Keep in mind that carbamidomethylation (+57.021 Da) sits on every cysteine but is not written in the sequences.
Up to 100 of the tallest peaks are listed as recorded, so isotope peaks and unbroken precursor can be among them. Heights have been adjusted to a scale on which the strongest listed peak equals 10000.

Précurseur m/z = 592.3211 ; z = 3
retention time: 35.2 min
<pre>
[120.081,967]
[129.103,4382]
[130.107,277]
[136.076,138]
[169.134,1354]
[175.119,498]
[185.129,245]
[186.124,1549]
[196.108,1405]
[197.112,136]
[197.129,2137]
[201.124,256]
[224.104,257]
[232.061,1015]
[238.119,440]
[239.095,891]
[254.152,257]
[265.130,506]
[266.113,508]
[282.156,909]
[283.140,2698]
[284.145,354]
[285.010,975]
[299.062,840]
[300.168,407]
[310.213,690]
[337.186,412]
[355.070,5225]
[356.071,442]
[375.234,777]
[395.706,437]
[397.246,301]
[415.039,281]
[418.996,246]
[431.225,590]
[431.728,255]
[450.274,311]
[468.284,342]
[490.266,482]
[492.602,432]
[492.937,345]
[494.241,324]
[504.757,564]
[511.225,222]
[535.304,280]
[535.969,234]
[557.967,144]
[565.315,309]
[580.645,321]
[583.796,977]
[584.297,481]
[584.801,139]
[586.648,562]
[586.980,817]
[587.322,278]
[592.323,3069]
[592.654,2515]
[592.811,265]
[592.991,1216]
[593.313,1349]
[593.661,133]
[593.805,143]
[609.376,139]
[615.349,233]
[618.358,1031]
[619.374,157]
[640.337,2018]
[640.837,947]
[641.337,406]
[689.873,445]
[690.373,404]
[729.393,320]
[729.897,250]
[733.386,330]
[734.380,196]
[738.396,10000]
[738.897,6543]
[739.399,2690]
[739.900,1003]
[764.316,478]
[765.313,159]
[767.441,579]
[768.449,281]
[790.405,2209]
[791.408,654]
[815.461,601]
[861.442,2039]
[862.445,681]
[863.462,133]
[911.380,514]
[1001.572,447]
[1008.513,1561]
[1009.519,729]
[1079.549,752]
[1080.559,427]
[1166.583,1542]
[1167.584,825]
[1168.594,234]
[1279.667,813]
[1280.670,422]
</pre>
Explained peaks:
120.081  immonium F
169.134  int. PV-CO
175.119  y1
186.124  int. GK
197.129  int. PV
201.124  int. IS
282.156  b3-H2O
283.140  b3-NH3
284.145  b3-NH3 13C
300.168  b3
310.213  int. PVI
375.234  y3
395.706  y7++
397.246  int. PVIS
431.225  y8++
431.728  y8++ 13C
468.284  int. PVISA
490.266  y4
492.602  y14+++
492.937  y14+++ 13C
504.757  y9++
583.796  y11++
584.297  y11++ 13C
584.801  y11++ 13C2
586.648  parent-NH3+++
586.980  parent-NH3+++ 13C
592.323  parent+++
592.654  parent+++ 13C
592.991  parent+++ 13C2
609.376  b6
615.349  int. PVISAF
618.358  y5
640.337  y12++
640.837  y12++ 13C
641.337  y12++ 13C2
689.873  y13++
690.373  y13++ 13C
729.393  y14-H2O++
729.897  y14-H2O++ 13C
733.386  y6
738.396  y14++
738.897  y14++ 13C
739.399  y14++ 13C2
739.900  y14++ 13C3
767.441  b8
768.449  b8 13C
790.405  y7
791.408  y7 13C
861.442  y8
862.445  y8 13C
1008.513  y9
1009.519  y9 13C
1079.549  y10
1080.559  y10 13C
1166.583  y11
1167.584  y11 13C
1168.594  y11 13C2
1279.667  y12
1280.670  y12 13C
Sequence: NGKPVISAFAGDKDVTR - almost certain, 99%
Modifications: none | Calculated monoisotopic mass: 1773.9373 Da | Share of listed intensity explained: 72% | Backbone bonds with an ion: 13 of 16 | Measured neutral mass: 1773.941 Da | Order taken from the database: N1-K3, V15-T16

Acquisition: Species sampled: Homo sapiens. The technique used to fragment the peptides was HCD.